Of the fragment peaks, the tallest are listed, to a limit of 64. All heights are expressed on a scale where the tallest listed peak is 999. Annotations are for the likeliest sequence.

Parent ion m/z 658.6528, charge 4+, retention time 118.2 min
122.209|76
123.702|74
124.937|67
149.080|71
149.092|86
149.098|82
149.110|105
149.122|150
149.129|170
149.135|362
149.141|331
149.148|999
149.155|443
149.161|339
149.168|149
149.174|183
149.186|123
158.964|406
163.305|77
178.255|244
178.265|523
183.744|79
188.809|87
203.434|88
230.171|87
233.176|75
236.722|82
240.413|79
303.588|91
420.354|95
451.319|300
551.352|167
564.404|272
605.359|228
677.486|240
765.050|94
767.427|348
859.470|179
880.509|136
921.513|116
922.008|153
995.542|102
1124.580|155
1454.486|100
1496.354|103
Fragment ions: y1 +K[+304.2071] = 451.32, y2 +L = 564.40, y3 +L = 677.49, b2 +[+304.2071]-FV = 551.35, b4 +TD = 767.43, b5 +I = 880.51, b6 +D = 995.54, b7 +E = 1124.58, b11²⁺ = 921.51, internal-GK[+304.2071]D = 605.36, b11²⁺ M+1 = 922.01
Top candidate: [+304.2071]-FVTDIDELGK[+304.2071]DLLLK[+304.2071] [0.99]
PTMs: a TMTpro tag on the N-terminus, a TMTpro tag on K10 and a TMTpro tag on K15 | Theoretical neutral mass: 2630.5716 Da | Explained intensity: 26% | Bonds covered: 9 of 14 | Source protein: Cyclin-dependent kinase 6 (Cdk6, Q64261) | Organism: Mus musculus | Observed mass: 2630.582 Da

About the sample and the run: The sample was obtained from Mus musculus. Sample details: material: heart. Digested with trypsin. The instrument in this experiment was Orbitrap Fusion Lumos; ions were fragmented by HCD.